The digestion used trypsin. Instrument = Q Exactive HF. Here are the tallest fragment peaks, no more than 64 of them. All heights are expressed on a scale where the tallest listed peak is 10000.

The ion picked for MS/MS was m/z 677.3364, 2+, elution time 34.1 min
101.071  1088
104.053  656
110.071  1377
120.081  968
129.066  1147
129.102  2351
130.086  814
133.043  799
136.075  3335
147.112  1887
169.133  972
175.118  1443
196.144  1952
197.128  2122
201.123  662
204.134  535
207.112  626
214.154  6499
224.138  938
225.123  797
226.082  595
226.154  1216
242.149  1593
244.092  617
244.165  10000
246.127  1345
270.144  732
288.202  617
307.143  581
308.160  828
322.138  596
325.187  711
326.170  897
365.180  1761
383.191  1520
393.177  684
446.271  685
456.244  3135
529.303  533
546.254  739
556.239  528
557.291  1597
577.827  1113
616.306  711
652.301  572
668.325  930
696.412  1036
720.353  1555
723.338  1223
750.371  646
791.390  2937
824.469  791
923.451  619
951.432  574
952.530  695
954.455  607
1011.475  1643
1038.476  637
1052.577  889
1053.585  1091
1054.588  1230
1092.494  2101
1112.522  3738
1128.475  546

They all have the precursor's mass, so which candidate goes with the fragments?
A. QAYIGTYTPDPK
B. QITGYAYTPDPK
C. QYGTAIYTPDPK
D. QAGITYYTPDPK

The answer is B. b and y ions matched in the spectrum: 5 for A, 10 for B, 5 for C and 5 for D.

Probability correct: 99%
Labelled peaks: a1 at 101.07; y1-18 at 129.10; y1-17 at 130.09; imm. Y at 136.08; y1 at 147.11; a2 at 214.15; b2-18 at 224.14; b2-17 at 225.12; y2-18 at 226.15; b2 at 242.15; y2 at 244.17; TGY internal at 322.14; b3-18 at 325.19; b3-17 at 326.17; b4-17 at 383.19; TGYA internal at 393.18; y4 at 456.24; b5-17 at 546.25; y5 at 557.29; b6-18 at 616.31; prec-18^2 at 668.33; y6 at 720.35; y7 at 791.39; y8 at 954.46; y9 at 1011.48; b10-18 at 1092.49; y10 at 1112.52